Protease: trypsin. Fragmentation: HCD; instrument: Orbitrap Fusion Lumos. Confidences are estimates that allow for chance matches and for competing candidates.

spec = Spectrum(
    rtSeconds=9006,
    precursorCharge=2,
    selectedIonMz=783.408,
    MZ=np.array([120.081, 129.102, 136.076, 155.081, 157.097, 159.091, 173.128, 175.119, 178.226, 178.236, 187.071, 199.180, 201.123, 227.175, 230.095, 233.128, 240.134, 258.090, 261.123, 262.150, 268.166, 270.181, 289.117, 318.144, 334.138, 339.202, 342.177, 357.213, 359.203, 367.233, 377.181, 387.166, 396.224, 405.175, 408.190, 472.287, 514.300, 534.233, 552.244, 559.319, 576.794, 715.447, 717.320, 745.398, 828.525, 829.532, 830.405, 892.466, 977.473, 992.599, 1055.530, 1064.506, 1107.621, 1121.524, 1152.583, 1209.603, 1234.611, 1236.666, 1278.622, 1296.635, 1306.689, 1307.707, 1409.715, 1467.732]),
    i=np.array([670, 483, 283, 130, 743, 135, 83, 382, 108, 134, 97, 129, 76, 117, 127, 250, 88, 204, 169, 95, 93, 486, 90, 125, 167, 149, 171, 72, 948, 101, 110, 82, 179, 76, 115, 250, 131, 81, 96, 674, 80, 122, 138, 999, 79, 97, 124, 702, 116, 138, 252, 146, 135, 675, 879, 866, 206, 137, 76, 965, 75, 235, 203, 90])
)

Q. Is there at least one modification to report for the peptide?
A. Affirmative: carbamylation on the N-terminus.

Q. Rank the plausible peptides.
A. (+43.01)-LLSGPYFWSLPSR
ID confidence: 85%
Also possible: none of these - 15%

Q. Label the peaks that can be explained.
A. y1 175.119, y2 262.150, y3 359.203, y4 472.287, y5 559.319, y6 745.398, y7 892.466, y8 1055.530, y9 1152.583, y9++ 576.794, y10 1209.603, y11 1296.635, y12 1409.715, b1 157.097, b2 270.181, b3 357.213, y3-NH3 342.177, y11-H2O 1278.622, b3-H2O 339.202, b4-H2O 396.224, a1 129.102, GP internal 155.081, LS-CO internal 173.128, LS internal 201.123, PY-CO internal 233.128, PY internal 261.123, GPY internal 318.144, SGPY internal 405.175, PYF internal 408.190, Imm-F 120.081, Imm-Y 136.076, Imm-W 159.091

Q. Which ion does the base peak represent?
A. The annotation at m/z 745.398 is y6, which stands for the last 6 residues (WSLPSR), charge 1+.

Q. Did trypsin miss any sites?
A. No.

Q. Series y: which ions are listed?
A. y1, y2, y3, y4, y5, y6, y7, y8, y9, y10, y11 and y12.